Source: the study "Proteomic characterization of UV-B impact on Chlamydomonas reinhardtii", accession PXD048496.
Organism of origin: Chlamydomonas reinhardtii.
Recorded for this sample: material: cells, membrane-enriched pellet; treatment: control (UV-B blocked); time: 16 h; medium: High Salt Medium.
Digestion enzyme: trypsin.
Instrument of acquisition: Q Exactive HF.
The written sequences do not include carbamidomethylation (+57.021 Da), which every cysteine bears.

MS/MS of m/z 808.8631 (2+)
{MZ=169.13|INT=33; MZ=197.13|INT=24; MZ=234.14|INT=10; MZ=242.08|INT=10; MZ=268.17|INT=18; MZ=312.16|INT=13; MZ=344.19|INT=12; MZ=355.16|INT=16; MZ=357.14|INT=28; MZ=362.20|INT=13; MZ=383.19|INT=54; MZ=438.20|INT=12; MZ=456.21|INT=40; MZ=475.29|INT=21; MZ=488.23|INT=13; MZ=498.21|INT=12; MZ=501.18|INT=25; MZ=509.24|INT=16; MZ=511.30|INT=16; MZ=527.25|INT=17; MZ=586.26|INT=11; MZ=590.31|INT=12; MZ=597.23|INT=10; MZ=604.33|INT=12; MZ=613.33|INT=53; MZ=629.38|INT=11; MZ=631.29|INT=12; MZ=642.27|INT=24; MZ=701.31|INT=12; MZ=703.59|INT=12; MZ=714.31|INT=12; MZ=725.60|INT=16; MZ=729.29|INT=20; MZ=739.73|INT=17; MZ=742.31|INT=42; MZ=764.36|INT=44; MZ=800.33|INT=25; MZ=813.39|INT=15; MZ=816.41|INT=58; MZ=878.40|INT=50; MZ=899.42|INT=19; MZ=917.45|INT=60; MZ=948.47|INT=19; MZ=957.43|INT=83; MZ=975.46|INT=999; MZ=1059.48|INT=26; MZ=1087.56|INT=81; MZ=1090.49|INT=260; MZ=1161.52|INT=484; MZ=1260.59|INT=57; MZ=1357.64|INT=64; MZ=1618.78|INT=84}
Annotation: y2 = 234.14 | y3 = 362.20 | y4 = 475.29 | y5 = 604.33 | y6 = 764.36 | y7 = 878.40 | y8 = 975.46 | y8 2+ = 488.23 | y9 = 1090.49 | y10 = 1161.52 | y11 = 1260.59 | y12 = 1357.64 | b4 = 357.14 | b5 = 456.21 | b6 = 527.25 | b7 = 642.27 | y3-H2O = 344.19 | y8-H2O = 957.43 | b3-H2O = 242.08 | b5-H2O = 438.20 | b6-H2O = 509.24 | internal PV-CO = 169.13 | internal PV = 197.13 | internal PVA = 268.17 | internal DPV = 312.16 | internal DPVA = 383.19 | internal PNCE = 501.18 | internal PNCELQ = 742.31
Proposed peptide: GSDPVADPNCELQSK
Estimated probability: 99%
PTMs: only the fixed ones
Molecular formula: C65H105N19O27S
Monoisotopic mass: 1615.7148 Da
Mass error: -1.9 ppm
Explained intensity: 80%
Backbone bonds with an ion: 11 of 14
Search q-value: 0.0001
Protein: P-type Ca(2+) transporter (CHLRE_05g242350v5, A0A2K3DSH1)
Protein positions: 195-209